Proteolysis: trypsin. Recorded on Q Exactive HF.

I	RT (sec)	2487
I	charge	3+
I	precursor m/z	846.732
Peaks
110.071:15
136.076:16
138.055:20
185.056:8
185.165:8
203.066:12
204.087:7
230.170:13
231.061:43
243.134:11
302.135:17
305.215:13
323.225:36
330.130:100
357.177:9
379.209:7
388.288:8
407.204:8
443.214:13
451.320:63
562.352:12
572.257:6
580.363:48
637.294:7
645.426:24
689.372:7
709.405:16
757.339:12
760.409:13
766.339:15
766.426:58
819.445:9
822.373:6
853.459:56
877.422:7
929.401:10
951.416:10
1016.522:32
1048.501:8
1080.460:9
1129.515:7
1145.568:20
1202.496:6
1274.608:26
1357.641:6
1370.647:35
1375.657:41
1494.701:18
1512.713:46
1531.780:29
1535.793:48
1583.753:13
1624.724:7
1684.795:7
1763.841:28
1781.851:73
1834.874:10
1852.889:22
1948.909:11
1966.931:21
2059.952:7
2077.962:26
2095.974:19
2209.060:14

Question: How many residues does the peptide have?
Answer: A total of 20 residues.

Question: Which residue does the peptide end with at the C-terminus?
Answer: Lysine, written K.

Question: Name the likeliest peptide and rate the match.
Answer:
- DDVIENAPTAHTEEYSGEEK[TMTpro] - near certain, 99%

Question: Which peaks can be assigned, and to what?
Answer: 330.130 -> b3, 1781.851 -> y13, 451.320 -> y1, 766.426 -> y4, 853.459 -> y5, 580.363 -> y2, 1512.713 -> y10, 231.061 -> b2, 1375.657 -> y9, 1016.522 -> y6, 1763.841 -> y13-H2O, 2077.962 -> y16-H2O, 1274.608 -> y8, 1852.889 -> y14, 1966.931 -> y15, 1145.568 -> y7, 2095.974 -> y16, 1494.701 -> y10-H2O, 302.135 -> a3, 136.076 -> imm. Y, 709.405 -> y3, 110.071 -> imm. H, 2209.060 -> y17, 305.215 -> intact tag, 1583.753 -> y11, 443.214 -> b4, 203.066 -> a2, 757.339 -> b7, 562.352 -> y2-H2O, 1948.909 -> y15-H2O, 243.134 -> internal IE, 1834.874 -> y14-H2O, 357.177 -> internal IEN, 407.204 -> internal PTAH, 1684.795 -> y12, 637.294 -> internal PTAHTE, 572.257 -> b5, 1357.641 -> y9-H2O

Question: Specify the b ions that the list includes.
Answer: b2, b3, b4, b5 and b7.

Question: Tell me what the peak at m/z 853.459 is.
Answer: You are looking at y5 at m/z 853.459, which corresponds to the last 5 residues (SGEEK), charge 1+.

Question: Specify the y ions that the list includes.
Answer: y1, y2, y3, y4, y5, y6, y7, y8, y9, y10, y11, y12, y13, y14, y15, y16 and y17.

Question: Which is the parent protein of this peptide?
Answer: Protein arginine N-methyltransferase 5 (Prmt5, A6KGU5), residues 165 to 184 (shared; other genes: 1).